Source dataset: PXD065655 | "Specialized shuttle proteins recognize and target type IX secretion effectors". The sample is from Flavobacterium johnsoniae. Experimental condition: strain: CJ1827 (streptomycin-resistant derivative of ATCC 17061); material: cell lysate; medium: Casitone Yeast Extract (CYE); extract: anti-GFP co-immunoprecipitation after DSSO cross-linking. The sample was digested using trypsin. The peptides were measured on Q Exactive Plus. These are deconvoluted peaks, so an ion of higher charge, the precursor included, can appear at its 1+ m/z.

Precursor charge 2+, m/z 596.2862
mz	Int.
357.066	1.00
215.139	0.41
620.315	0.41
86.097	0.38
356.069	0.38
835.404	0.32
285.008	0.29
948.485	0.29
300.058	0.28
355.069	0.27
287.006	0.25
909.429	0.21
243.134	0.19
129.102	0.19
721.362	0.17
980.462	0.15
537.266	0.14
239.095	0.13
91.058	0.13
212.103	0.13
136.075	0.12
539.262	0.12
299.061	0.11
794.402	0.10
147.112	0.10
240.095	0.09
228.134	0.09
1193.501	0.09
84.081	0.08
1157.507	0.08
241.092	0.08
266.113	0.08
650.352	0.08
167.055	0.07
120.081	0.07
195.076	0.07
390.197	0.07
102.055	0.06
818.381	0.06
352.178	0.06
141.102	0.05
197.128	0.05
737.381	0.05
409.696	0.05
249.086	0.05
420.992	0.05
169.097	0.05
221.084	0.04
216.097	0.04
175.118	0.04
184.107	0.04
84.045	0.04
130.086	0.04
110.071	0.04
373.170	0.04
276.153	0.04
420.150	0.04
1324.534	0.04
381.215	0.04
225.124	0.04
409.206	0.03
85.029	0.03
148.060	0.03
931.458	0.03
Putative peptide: NPADGSLFNEK [0.99]
Modifications: none
Precursor error: +0.9 ppm
Bond coverage: 10 of 10
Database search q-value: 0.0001
Protein match: Outer membrane protein OmpA (SAMN05444388_104100, A0A1M6V6X6)
Location: 201-211
Precursor neutral mass: 1190.558 Da
Residues whose order the peaks leave open: none
Ion assignments:
m/z 84.045: imm E-H2O
m/z 84.081: imm K-NH3
m/z 86.097: imm L/I
m/z 102.055: imm E
m/z 120.081: imm F
m/z 129.102: y1-H2O
m/z 130.086: y1-NH3
m/z 147.112: y1
m/z 184.107: a2
m/z 195.076: b2-NH3
m/z 212.103: b2
m/z 266.113: b3-NH3
m/z 276.153: y2
m/z 373.170: y3-NH3
m/z 390.197: y3
m/z 537.266: y4
m/z 539.262: y10++
m/z 650.352: y5
m/z 737.381: y6
m/z 794.402: y7
m/z 909.429: y8
m/z 980.462: y9